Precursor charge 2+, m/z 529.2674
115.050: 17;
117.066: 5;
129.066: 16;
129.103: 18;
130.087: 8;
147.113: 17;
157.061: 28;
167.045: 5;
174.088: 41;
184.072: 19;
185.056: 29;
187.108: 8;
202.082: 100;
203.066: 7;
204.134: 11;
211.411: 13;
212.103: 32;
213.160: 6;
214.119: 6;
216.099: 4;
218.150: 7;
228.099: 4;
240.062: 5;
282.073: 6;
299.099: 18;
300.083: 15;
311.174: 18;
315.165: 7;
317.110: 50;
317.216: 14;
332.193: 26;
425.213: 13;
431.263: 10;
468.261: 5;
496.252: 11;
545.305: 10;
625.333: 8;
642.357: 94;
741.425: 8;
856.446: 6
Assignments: 147.11 -> y1 +K; 218.15 -> y2 +A; 332.19 -> y3 +N; 431.26 -> y4 +V; 545.31 -> y5 +N; 642.36 -> y6 +P; 741.43 -> y7 +V; 856.45 -> y8 +D; 202.08 -> b2 +NS; 317.11 -> b3 +D; 129.10 -> y1-H2O; 130.09 -> y1-NH3; 315.17 -> y3-NH3; 625.33 -> y6-NH3; 184.07 -> b2-H2O; 185.06 -> b2-NH3; 299.10 -> b3-H2O; 300.08 -> b3-NH3; 174.09 -> a2; 203.07 -> int SD; 212.10 -> int PN; 214.12 -> int NV; 311.17 -> int VPN; 425.21 -> int PNVN; 496.25 -> int PNVNA
First choice: NSDVPNVNAK
Assignment confidence: very high, 99%
Molecular formula: C43H72N14O17
Precursor error: +0.2 ppm
Share of listed intensity explained: 80%
Bond coverage: 8 of 9
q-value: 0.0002

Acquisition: Origin (species): Cupriavidus necator H16. Digested with trypsin. The instrument used was Q Exactive HF. Charge deconvolution was applied to those fragments whose charge was readable.